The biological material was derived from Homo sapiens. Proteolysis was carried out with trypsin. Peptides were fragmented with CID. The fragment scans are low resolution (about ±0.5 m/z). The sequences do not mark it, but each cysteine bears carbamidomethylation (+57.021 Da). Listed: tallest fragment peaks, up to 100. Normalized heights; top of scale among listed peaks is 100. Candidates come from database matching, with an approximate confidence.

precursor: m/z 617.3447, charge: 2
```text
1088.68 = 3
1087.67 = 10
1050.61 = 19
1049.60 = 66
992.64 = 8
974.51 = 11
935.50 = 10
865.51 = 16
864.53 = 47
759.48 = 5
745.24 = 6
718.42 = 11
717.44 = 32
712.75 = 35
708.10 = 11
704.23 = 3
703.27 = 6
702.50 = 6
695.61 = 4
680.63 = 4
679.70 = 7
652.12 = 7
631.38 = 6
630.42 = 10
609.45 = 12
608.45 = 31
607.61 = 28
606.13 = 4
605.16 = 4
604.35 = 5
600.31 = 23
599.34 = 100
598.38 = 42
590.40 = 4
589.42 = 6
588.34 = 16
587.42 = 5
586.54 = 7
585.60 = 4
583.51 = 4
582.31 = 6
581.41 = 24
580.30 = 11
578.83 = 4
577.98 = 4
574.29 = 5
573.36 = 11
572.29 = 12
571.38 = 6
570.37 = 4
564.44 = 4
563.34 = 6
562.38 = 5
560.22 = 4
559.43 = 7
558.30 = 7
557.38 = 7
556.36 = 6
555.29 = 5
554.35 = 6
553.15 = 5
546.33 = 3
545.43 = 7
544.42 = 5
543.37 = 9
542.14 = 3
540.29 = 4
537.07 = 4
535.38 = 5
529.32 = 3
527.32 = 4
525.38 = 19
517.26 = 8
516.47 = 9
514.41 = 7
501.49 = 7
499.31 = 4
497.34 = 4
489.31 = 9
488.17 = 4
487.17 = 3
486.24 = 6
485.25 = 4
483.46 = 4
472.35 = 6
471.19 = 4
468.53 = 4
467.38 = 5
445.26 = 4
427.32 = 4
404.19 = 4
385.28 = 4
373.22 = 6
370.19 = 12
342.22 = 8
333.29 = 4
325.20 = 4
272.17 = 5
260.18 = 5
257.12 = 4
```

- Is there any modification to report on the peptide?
  None.

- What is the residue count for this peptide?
  Its length is 12 residues.

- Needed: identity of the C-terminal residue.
  That is lysine (K).

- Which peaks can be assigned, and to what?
  y2 260.18, a5 342.22, b5 370.19, y3 373.22, a6 489.31, b6-18 499.31, y4 501.49, y10-18^2 516.47, y10^2 525.38, b7 604.35, p-18^2 608.45, y5 630.42, y5 M+1 631.38, y6 717.44, y6 M+1 718.42, y7 864.53, y7 M+1 865.51, y8 935.50, b10 974.51, y9 992.64, y10 1049.60, y10 M+1 1050.61, b11 1087.67, b11 M+1 1088.68

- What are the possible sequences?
  AIGGAFSEQILK (0.99)

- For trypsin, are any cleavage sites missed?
  Count: 0.